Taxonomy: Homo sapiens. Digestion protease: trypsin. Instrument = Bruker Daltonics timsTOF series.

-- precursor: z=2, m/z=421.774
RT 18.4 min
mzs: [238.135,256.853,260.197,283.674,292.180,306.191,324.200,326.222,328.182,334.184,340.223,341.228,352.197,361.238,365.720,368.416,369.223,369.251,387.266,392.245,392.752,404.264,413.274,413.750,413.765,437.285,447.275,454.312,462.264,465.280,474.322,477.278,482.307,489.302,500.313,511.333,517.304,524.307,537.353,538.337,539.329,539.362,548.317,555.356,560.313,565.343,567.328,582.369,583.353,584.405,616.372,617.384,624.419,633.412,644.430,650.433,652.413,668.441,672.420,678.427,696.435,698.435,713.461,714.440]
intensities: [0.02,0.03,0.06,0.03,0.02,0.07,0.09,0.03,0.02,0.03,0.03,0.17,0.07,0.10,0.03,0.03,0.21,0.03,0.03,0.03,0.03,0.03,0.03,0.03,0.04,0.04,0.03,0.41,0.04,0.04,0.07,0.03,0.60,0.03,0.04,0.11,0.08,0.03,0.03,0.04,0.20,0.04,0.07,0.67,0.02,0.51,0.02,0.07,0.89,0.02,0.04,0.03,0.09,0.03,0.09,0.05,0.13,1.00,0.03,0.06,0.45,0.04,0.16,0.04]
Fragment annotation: 260.197 = y2+, 361.238 = y3+, 474.322 = y4+, 644.430 = y6+, 369.223 = b3+, 482.307 = b4+, 583.353 = b5+, 292.180 = b5++, 696.435 = b6+, 352.197 = b3-NH3+, 465.280 = b4-NH3+, 565.343 = b5-H2O+, 678.427 = b6-H2O+, 341.228 = a3+, 454.312 = a4+, 555.356 = a5+, 668.441 = a6+
Top candidate: (ac)-RGILTLK
Reliability: fairly high
Elemental formula: C38H71N11O10
Matched intensity: 71%
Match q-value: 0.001
Neutral mass: 841.533 Da